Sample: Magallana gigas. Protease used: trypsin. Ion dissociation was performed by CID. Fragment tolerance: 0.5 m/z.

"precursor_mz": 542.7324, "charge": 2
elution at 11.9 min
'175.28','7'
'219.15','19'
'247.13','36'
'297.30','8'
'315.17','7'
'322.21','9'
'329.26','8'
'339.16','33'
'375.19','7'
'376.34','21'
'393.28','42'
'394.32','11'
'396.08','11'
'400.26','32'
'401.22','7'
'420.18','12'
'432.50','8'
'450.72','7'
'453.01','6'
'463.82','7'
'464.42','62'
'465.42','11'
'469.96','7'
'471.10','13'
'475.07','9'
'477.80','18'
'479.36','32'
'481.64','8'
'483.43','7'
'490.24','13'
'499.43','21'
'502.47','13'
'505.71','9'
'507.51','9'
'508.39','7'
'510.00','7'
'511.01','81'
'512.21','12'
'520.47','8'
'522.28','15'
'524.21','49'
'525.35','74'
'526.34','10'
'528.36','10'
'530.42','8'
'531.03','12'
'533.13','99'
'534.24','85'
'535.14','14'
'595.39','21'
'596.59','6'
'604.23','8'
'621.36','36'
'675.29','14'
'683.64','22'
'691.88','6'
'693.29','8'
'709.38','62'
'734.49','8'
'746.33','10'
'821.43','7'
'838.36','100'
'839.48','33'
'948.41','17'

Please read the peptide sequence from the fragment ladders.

The neutral mass is 1083.450 Da for the 2+ precursor at m/z 542.7324.

y series, C-terminal residue first, counted from water plus a proton (19.018):
y1 175.28: +156.26 = R
y2 322.21: +146.93 = tentatively F, or M(+15.99)
y3 393.28: +71.07 = A
y4 464.42: +71.14 = A
y5 595.39: +130.97 = M
y6 709.38: +113.99 = N
y7 838.36: +128.98 = E
How far from the last y ion to MH+? 246.10 = a gap (could be D + M, or F + V, or M(+15.99) + V, in either order)

b series read N-terminus first; origin at a proton (1.007):
b2 247.13: +246.12 = a gap (could be D + M, or F + V, or M(+15.99) + V, in either order)
b3 376.34: +129.21 = E
b4 490.24: +113.90 = N
b5 621.36: +131.12 = M

From these steps alone: [246.12]ENMAA[146.93]R.

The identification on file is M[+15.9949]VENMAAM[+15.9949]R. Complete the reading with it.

The gap of 246.12 is M[+15.9949]V, calculated 246.104.
The gap of 146.93 is M[+15.9949], calculated 147.035.
The peptide's calculated mass is 1083.451 Da.

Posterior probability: 99%
Identified fragments:
175.28: y1
219.15: a2
247.13: b2
322.21: y2
375.19: y3-H2O
376.34: b3
393.28: y3
394.32: y3 13C
464.42: y4
465.42: y4 13C
490.24: b4
595.39: y5
596.59: y5 13C
604.23: b5-NH3
621.36: b5
675.29: b6-NH3
709.38: y6
746.33: b7-NH3
821.43: y7-NH3
838.36: y7
839.48: y7 13C